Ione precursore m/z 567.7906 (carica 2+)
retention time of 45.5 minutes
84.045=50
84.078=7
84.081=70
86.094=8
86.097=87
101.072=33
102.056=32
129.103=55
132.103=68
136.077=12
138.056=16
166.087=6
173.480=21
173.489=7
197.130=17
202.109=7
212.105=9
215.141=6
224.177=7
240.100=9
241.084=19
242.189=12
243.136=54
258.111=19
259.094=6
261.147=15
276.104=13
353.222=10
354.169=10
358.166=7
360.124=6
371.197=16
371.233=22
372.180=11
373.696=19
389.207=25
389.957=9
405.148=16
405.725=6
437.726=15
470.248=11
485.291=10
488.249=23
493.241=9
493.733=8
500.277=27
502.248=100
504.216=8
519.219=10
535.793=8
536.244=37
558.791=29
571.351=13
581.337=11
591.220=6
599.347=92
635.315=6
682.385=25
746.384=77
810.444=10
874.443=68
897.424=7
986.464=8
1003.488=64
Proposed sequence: KLEEVM[Oxidation]QEL
Confidence: very strong
Modifications: oxidation on M6
Molecular formula: C48H83N11O18S
Monoisotopic mass: 1133.5638 Da
Precursor mass error: +2.5 ppm
Matched intensity: 83%
Bond coverage: 7 of 8
From protein: Coronin-1B (CORO1B, Q9BR76)
Taxon: Homo sapiens
Measured neutral mass: 1133.567 Da
Assignments:
84.045  immonium E-H2O
84.081  immonium K-NH3
86.097  immonium L/I
101.072  immonium Q
102.056  immonium E
132.103  y1
224.177  b2-H2O
240.100  int QE-H2O
241.084  int EE-H2O
242.189  b2
243.136  y2-H2O
258.111  int QE
259.094  int EE
261.147  y2
276.104  int M[Oxidation]Q
353.222  b3-H2O
358.166  int EEV
371.197  y3-H2O
371.233  b3
372.180  y3-NH3
373.696  b6(2+)
389.207  y3
405.148  int M[Oxidation]QE
437.726  b7(2+)
493.241  b8-H2O(2+)
493.733  b8-NH3(2+)
500.277  b4
502.248  b8(2+)
504.216  int EVM[Oxidation]Q
519.219  y4-NH3
535.793  p-CH4SO(2+)
536.244  y4
558.791  p-H2O(2+)
571.351  a5
581.337  b5-H2O
599.347  b5
635.315  y5
682.385  b6-CH4SO
746.384  b6
810.444  b7-CH4SO
874.443  b7
986.464  b8-NH3
1003.488  b8

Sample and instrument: Source species: Homo sapiens. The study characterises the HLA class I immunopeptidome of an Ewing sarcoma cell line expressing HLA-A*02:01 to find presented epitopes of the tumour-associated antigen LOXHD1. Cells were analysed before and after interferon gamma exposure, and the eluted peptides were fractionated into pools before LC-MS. Sample details: run type: fraction series; strain: SK-N-MC expressing HLA-A*02:01; material: cells; health: Ewing sarcoma; treatment: interferon gamma; dose: 100 IU/mL; time: 24 h; extract: HLA class I peptides (bb7.2 immunoprecipitation); fraction: 2. A protease was not used on the sample before the peptides were measured. The mass spectrometer used was Orbitrap Fusion, with HCD as the fragmentation method.